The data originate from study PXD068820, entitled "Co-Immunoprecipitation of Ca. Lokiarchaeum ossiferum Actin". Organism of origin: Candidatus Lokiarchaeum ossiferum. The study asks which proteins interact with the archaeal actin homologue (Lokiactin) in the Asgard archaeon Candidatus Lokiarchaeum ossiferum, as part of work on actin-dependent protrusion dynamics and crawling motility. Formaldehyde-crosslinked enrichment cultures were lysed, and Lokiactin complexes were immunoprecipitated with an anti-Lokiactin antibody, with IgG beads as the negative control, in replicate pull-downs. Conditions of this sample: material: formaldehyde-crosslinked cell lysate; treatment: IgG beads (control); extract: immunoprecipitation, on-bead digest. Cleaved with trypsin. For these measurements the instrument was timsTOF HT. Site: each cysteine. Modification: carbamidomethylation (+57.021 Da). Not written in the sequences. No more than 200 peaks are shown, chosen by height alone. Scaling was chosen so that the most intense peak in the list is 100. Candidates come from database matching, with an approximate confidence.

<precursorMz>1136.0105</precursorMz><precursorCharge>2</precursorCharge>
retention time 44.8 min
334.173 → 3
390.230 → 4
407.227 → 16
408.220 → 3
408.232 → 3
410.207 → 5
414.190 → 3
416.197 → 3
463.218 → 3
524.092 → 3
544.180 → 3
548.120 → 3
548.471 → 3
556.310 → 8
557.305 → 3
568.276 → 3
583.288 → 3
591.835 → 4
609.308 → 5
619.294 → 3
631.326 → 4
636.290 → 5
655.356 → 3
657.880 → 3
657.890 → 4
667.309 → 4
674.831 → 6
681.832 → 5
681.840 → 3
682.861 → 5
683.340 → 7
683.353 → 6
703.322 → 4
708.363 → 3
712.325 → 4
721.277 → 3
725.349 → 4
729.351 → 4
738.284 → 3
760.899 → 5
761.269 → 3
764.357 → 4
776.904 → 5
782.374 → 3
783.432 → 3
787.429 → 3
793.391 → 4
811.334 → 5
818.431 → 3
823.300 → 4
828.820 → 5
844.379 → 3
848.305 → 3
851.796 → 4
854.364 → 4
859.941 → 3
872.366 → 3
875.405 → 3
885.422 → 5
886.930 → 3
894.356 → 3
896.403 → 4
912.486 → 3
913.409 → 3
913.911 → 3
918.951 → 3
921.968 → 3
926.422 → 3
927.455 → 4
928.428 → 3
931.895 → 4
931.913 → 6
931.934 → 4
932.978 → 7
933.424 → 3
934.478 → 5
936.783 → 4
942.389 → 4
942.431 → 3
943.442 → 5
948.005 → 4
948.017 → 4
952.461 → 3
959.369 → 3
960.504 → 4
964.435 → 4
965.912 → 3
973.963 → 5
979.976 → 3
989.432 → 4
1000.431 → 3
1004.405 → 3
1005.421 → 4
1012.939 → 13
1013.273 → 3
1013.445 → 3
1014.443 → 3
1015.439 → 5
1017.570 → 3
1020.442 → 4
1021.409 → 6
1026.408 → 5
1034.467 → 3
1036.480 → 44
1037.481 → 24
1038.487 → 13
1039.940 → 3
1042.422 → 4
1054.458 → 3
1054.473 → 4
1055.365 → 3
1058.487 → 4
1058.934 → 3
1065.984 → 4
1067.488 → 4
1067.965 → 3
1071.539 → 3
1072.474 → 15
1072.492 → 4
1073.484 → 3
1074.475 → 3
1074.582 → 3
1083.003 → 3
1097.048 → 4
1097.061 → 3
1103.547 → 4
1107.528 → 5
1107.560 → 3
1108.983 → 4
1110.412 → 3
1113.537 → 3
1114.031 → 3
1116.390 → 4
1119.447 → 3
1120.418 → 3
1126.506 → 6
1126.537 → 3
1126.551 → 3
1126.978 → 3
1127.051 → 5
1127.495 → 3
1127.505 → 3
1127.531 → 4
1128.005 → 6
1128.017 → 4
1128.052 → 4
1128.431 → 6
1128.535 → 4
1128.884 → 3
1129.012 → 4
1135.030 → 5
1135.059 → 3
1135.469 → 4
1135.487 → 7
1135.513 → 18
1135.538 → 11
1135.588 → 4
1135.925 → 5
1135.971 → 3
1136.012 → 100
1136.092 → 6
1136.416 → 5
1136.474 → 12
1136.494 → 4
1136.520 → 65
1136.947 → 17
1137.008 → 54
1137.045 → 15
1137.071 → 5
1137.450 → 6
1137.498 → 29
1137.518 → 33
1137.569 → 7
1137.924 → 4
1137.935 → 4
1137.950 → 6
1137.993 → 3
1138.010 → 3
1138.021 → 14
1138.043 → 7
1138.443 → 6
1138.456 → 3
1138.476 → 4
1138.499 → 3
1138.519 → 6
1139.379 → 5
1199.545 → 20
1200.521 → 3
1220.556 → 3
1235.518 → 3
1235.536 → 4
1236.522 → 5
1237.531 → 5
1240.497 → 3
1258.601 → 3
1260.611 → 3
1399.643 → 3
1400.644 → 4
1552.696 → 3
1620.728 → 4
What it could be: {"FVYASSGCSIYPSNAEMPYK": 0.90}
Mods: only the fixed ones
Formula: C102H147N23O32S2
Theoretical neutral mass: 2270.0024 Da
Precursor error: +1.8 ppm
Share of listed intensity explained: 25%
Backbone bonds with an ion: 9 of 19
Neutral mass: 2270.006 Da
Residues the ladder does not order: F1-V2, A4-S5, S6-G7, S9-I10, P12-A15, E16-M17, P18-K20
Matched peaks: 334.173 (internal-VYA); 407.227 (y3); 408.232 (y3 iso1); 410.207 (b3); 568.276 (b5); 667.309 (y5); 712.325 (b7); 872.366 (b8); 1012.939 (y18²⁺); 1013.445 (y18²⁺ iso1); 1036.480 (y9); 1037.481 (y9 iso1); 1038.487 (y9 iso2); 1054.473 (b10-H2O); 1072.474 (b10); 1073.484 (b10 iso1); 1127.495 (p-NH3²⁺); 1128.005 (p-NH3²⁺ iso1); 1136.012 (p²⁺); 1199.545 (y10); 1235.536 (b11); 1399.643 (y12); 1400.644 (y12 iso1)